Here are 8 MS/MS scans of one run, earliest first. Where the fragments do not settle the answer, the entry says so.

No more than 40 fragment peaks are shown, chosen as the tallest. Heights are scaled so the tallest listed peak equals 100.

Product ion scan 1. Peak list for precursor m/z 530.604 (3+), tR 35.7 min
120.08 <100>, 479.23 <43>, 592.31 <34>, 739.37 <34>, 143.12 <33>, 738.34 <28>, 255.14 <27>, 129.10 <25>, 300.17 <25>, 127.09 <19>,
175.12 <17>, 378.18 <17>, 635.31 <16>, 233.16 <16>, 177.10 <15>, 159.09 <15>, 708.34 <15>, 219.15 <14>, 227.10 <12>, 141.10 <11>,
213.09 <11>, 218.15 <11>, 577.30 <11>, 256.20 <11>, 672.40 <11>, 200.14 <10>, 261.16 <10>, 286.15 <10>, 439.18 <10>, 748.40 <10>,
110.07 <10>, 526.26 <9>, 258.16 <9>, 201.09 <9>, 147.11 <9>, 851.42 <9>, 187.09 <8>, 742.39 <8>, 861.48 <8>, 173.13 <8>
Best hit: KGNPEPDIFLTC[+57.0215]AK
Match confidence: likely, 75%
Ion assignments:
120.08 <100> = imm(F), 479.23 <43> = y4, 592.31 <34> = y5, 739.37 <34> = y6, 143.12 <33> = ?, 738.34 <28> = b7, 255.14 <27> = ?, 129.10 <25> = y1-H2O, 300.17 <25> = b3, 127.09 <19> = ?,
175.12 <17> = ?, 378.18 <17> = y3, 635.31 <16> = ?, 233.16 <16> = int IF-CO, 177.10 <15> = ?, 159.09 <15> = ?, 708.34 <15> = ?, 219.15 <14> = ?, 227.10 <12> = int PE, 141.10 <11> = ?,
213.09 <11> = int PD, 218.15 <11> = y2, 577.30 <11> = ?, 256.20 <11> = ?, 672.40 <11> = ?, 200.14 <10> = y2-H2O, 261.16 <10> = int IF, 286.15 <10> = ?, 439.18 <10> = int PEPD, 748.40 <10> = ?,
110.07 <10> = ?, 526.26 <9> = b5, 258.16 <9> = ?, 201.09 <9> = ?, 147.11 <9> = y1, 851.42 <9> = b8, 187.09 <8> = ?, 742.39 <8> = ?, 861.48 <8> = ?, 173.13 <8> = ?

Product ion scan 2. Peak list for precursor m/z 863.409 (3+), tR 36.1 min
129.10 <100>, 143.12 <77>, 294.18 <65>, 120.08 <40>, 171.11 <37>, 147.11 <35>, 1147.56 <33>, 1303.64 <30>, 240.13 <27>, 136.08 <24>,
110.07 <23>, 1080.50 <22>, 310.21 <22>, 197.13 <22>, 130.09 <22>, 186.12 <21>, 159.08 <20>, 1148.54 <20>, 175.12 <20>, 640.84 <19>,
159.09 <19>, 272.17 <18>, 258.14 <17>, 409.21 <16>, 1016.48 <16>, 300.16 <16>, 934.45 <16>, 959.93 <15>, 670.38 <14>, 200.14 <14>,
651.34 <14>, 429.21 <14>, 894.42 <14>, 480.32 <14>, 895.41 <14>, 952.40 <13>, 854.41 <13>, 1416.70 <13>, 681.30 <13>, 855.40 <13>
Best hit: AVEEKIEWLESHQDAD[+57.0215]IEDFK
Match confidence: possible, 60%
Close rivals: AVEEKIEWLESH[+57.0215]QDADIEDFK (unlikely, 10%)
The peaks do not settle the modification site.
Ion assignments under the best match:
129.10 <100> = y1-H2O, 143.12 <77> = a2, 294.18 <65> = y2, 120.08 <40> = imm(F), 171.11 <37> = b2, 147.11 <35> = y1, 1147.56 <33> = ?, 1303.64 <30> = ?, 240.13 <27> = int EK-H2O, 136.08 <24> = ?,
110.07 <23> = imm(H), 1080.50 <22> = ?, 310.21 <22> = ?, 197.13 <22> = ?, 130.09 <22> = y1-NH3, 186.12 <21> = ?, 159.08 <20> = ?, 1148.54 <20> = ?, 175.12 <20> = ?, 640.84 <19> = ?,
159.09 <19> = imm(W), 272.17 <18> = ?, 258.14 <17> = int EK, 409.21 <16> = y3, 1016.48 <16> = y16++, 300.16 <16> = b3, 934.45 <16> = ?, 959.93 <15> = y15++, 670.38 <14> = b6, 200.14 <14> = ?,
651.34 <14> = y5, 429.21 <14> = ?, 894.42 <14> = y7, 480.32 <14> = ?, 895.41 <14> = y14++, 952.40 <13> = ?, 854.41 <13> = ?, 1416.70 <13> = ?, 681.30 <13> = y11++, 855.40 <13> = ?

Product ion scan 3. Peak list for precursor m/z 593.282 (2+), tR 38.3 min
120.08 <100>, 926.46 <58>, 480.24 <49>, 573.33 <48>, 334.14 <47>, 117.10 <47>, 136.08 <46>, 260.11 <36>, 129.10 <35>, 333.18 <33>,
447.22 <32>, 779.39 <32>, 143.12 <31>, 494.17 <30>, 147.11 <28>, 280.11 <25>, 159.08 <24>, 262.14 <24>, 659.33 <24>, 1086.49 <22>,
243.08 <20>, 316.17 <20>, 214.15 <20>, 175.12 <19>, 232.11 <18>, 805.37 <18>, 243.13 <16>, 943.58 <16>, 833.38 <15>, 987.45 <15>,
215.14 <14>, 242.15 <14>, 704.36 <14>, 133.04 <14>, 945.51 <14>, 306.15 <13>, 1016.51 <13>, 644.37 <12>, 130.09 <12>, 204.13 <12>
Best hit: VC[+57.0215]FE[+57.0215]LFADK
Match confidence: likely, 75%
Ion assignments:
120.08 <100> = imm(F), 926.46 <58> = y7, 480.24 <49> = y4, 573.33 <48> = ?, 334.14 <47> = int FAD, 117.10 <47> = ?, 136.08 <46> = ?, 260.11 <36> = b2, 129.10 <35> = y1-H2O, 333.18 <33> = y3,
447.22 <32> = int FE[+57.0215]L, 779.39 <32> = y6, 143.12 <31> = ?, 494.17 <30> = int C[+57.0215]FE[+57.0215], 147.11 <28> = y1, 280.11 <25> = ?, 159.08 <24> = ?, 262.14 <24> = y2, 659.33 <24> = ?, 1086.49 <22> = y8,
243.08 <20> = ?, 316.17 <20> = ?, 214.15 <20> = ?, 175.12 <19> = ?, 232.11 <18> = a2, 805.37 <18> = ?, 243.13 <16> = ?, 943.58 <16> = ?, 833.38 <15> = ?, 987.45 <15> = ?,
215.14 <14> = ?, 242.15 <14> = ?, 704.36 <14> = ?, 133.04 <14> = imm(C(cam)), 945.51 <14> = ?, 306.15 <13> = ?, 1016.51 <13> = ?, 644.37 <12> = ?, 130.09 <12> = y1-NH3, 204.13 <12> = ?

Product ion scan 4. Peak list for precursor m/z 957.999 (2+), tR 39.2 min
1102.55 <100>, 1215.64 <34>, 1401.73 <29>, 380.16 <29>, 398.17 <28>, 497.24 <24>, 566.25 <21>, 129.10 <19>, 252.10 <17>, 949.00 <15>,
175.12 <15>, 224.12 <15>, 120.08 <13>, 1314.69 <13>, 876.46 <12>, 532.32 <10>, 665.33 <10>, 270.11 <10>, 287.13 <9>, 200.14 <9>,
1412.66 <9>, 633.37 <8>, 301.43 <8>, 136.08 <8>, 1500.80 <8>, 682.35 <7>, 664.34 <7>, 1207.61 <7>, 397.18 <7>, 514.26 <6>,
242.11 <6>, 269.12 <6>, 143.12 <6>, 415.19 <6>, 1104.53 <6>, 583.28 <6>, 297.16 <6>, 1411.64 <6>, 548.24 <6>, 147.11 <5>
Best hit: [+57.0215]-QTQVSVLPEGGETPLFR
Match confidence: likely, 70%
Ion assignments:
1102.55 <100> = y10, 1215.64 <34> = y11, 1401.73 <29> = y13, 380.16 <29> = ?, 398.17 <28> = b3-NH3, 497.24 <24> = b4-NH3, 566.25 <21> = ?, 129.10 <19> = ?, 252.10 <17> = ?, 949.00 <15> = prec-H2O++,
175.12 <15> = y1, 224.12 <15> = ?, 120.08 <13> = imm(F), 1314.69 <13> = y12, 876.46 <12> = y8, 532.32 <10> = y4, 665.33 <10> = ?, 270.11 <10> = b2-NH3, 287.13 <9> = b2, 200.14 <9> = ?,
1412.66 <9> = ?, 633.37 <8> = y5, 301.43 <8> = ?, 136.08 <8> = ?, 1500.80 <8> = y14, 682.35 <7> = b6-H2O, 664.34 <7> = ?, 1207.61 <7> = ?, 397.18 <7> = b3-H2O, 514.26 <6> = b4,
242.11 <6> = ?, 269.12 <6> = b2-H2O, 143.12 <6> = ?, 415.19 <6> = b3, 1104.53 <6> = ?, 583.28 <6> = b5-H2O, 297.16 <6> = ?, 1411.64 <6> = ?, 548.24 <6> = ?, 147.11 <5> = ?

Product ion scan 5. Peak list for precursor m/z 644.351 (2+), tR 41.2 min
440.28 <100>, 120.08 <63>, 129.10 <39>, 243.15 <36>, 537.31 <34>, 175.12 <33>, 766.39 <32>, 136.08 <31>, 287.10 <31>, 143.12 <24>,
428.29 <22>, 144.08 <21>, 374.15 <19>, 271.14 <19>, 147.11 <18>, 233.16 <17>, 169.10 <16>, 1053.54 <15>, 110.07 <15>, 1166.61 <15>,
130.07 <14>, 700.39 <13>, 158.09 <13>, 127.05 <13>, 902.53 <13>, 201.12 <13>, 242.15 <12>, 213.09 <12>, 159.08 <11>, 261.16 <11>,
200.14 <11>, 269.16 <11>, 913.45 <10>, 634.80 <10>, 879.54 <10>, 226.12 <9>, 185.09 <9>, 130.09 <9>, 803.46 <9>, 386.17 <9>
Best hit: [+57.0215]-DNVVDIFPALK
Match confidence: possible, 40%
Close rivals: D[+57.0215]NVVDIFPALK (unlikely, 30%)
The peaks do not settle the modification site.
Ion assignments under the best match:
440.28 <100> = ?, 120.08 <63> = imm(F), 129.10 <39> = y1-H2O, 243.15 <36> = ?, 537.31 <34> = ?, 175.12 <33> = ?, 766.39 <32> = ?, 136.08 <31> = ?, 287.10 <31> = b2, 143.12 <24> = ?,
428.29 <22> = y4, 144.08 <21> = ?, 374.15 <19> = ?, 271.14 <19> = ?, 147.11 <18> = y1, 233.16 <17> = ?, 169.10 <16> = ?, 1053.54 <15> = ?, 110.07 <15> = ?, 1166.61 <15> = ?,
130.07 <14> = ?, 700.39 <13> = ?, 158.09 <13> = ?, 127.05 <13> = ?, 902.53 <13> = y8, 201.12 <13> = ?, 242.15 <12> = ?, 213.09 <12> = ?, 159.08 <11> = ?, 261.16 <11> = ?,
200.14 <11> = ?, 269.16 <11> = ?, 913.45 <10> = ?, 634.80 <10> = ?, 879.54 <10> = ?, 226.12 <9> = ?, 185.09 <9> = ?, 130.09 <9> = y1-NH3, 803.46 <9> = y7, 386.17 <9> = b3

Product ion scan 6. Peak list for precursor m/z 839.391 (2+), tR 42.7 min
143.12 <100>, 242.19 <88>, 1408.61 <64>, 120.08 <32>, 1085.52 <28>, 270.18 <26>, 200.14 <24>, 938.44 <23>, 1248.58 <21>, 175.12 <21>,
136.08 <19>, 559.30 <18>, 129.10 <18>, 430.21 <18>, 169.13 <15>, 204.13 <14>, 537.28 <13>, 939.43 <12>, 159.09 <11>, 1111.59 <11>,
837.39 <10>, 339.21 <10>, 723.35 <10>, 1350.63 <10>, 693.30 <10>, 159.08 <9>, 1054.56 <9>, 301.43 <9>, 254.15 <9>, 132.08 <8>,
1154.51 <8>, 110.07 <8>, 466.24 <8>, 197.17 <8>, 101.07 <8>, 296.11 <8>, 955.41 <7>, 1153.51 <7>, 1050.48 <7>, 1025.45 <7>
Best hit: [+57.0215]-LVC[+57.0215]YFTNWAQYR
Match confidence: likely, 65%
Ion assignments:
143.12 <100> = a1, 242.19 <88> = a2, 1408.61 <64> = y10, 120.08 <32> = imm(F), 1085.52 <28> = y8, 270.18 <26> = b2, 200.14 <24> = ?, 938.44 <23> = y7, 1248.58 <21> = y9, 175.12 <21> = y1,
136.08 <19> = imm(Y), 559.30 <18> = ?, 129.10 <18> = ?, 430.21 <18> = b3, 169.13 <15> = ?, 204.13 <14> = ?, 537.28 <13> = y4, 939.43 <12> = ?, 159.09 <11> = imm(W), 1111.59 <11> = ?,
837.39 <10> = y6, 339.21 <10> = ?, 723.35 <10> = y5, 1350.63 <10> = ?, 693.30 <10> = ?, 159.08 <9> = ?, 1054.56 <9> = ?, 301.43 <9> = ?, 254.15 <9> = ?, 132.08 <8> = ?,
1154.51 <8> = ?, 110.07 <8> = ?, 466.24 <8> = y3, 197.17 <8> = ?, 101.07 <8> = imm(Q), 296.11 <8> = ?, 955.41 <7> = ?, 1153.51 <7> = ?, 1050.48 <7> = ?, 1025.45 <7> = ?

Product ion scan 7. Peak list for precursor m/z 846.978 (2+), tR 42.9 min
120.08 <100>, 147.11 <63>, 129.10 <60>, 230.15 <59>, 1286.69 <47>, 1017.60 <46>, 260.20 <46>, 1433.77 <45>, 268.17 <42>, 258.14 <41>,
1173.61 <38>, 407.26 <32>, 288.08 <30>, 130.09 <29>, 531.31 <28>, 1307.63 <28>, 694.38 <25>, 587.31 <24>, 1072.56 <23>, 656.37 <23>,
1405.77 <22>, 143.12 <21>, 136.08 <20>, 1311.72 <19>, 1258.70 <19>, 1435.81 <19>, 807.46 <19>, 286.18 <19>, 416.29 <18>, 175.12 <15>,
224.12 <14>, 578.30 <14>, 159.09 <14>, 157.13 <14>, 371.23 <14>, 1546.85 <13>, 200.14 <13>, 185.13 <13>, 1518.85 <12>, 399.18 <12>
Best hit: [+57.0215]-SLLESLRTDTIFLK
Match confidence: likely, 70%
Ion assignments:
120.08 <100> = imm(F), 147.11 <63> = y1, 129.10 <60> = y1-H2O, 230.15 <59> = a2, 1286.69 <47> = b11, 1017.60 <46> = ?, 260.20 <46> = y2, 1433.77 <45> = b12, 268.17 <42> = ?, 258.14 <41> = b2,
1173.61 <38> = b10, 407.26 <32> = y3, 288.08 <30> = ?, 130.09 <29> = y1-NH3, 531.31 <28> = ?, 1307.63 <28> = ?, 694.38 <25> = ?, 587.31 <24> = b5, 1072.56 <23> = b9, 656.37 <23> = ?,
1405.77 <22> = a12, 143.12 <21> = ?, 136.08 <20> = ?, 1311.72 <19> = ?, 1258.70 <19> = a11, 1435.81 <19> = y12, 807.46 <19> = ?, 286.18 <19> = ?, 416.29 <18> = ?, 175.12 <15> = ?,
224.12 <14> = ?, 578.30 <14> = b10-H2O++, 159.09 <14> = ?, 157.13 <14> = ?, 371.23 <14> = b3, 1546.85 <13> = b13, 200.14 <13> = ?, 185.13 <13> = ?, 1518.85 <12> = a13, 399.18 <12> = ?

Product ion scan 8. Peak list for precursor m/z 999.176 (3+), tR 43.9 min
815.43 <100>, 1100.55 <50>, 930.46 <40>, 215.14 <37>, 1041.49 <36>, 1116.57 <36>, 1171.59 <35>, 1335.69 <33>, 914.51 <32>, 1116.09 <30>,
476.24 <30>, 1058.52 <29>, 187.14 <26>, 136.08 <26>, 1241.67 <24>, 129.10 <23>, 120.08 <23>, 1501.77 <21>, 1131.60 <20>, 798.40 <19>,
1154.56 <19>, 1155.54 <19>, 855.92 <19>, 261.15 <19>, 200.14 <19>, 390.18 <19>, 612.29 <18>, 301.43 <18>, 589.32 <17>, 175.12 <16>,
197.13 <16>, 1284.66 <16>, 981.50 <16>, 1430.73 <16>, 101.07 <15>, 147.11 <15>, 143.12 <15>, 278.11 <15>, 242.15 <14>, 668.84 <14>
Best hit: IGDYVQQHGGVSLVEQLLQDPELSQNK with an M+1 precursor
Match confidence: probable, 90%
Molecular formula: C130H208N36O45; Backbone bonds with an ion: 10 of 26
Ion assignments:
815.43 <100> = y7, 1100.55 <50> = ?, 930.46 <40> = y8, 215.14 <37> = ?, 1041.49 <36> = y9-NH3, 1116.57 <36> = ?, 1171.59 <35> = y10, 1335.69 <33> = ?, 914.51 <32> = ?, 1116.09 <30> = ?,
476.24 <30> = y4, 1058.52 <29> = y9, 187.14 <26> = ?, 136.08 <26> = imm(Y), 1241.67 <24> = ?, 129.10 <23> = y1-H2O, 120.08 <23> = ?, 1501.77 <21> = ?, 1131.60 <20> = ?, 798.40 <19> = y7-NH3,
1154.56 <19> = b11, 1155.54 <19> = ?, 855.92 <19> = b16++, 261.15 <19> = y2, 200.14 <19> = ?, 390.18 <19> = ?, 612.29 <18> = b12-H2O++, 301.43 <18> = ?, 589.32 <17> = y5, 175.12 <16> = ?,
197.13 <16> = ?, 1284.66 <16> = y11, 981.50 <16> = ?, 1430.73 <16> = ?, 101.07 <15> = imm(Q), 147.11 <15> = y1, 143.12 <15> = a2, 278.11 <15> = ?, 242.15 <14> = int QL, 668.84 <14> = b13-H2O++

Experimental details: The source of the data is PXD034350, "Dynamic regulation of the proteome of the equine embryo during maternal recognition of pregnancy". This sample is of Equus caballus origin. The study examines how the proteome and transcriptome of the equine embryo change during maternal recognition of pregnancy. Embryos were collected by uterine flushing from mares on days 10 to 13 after ovulation, and proteins were compared mainly between small (≤5 mm) and large (≥7 mm) embryos. Experimental condition: material: embryo (conceptus). Enzymatic digestion was performed using trypsin. Precursors were fragmented using HCD; instrument: Q Exactive HF.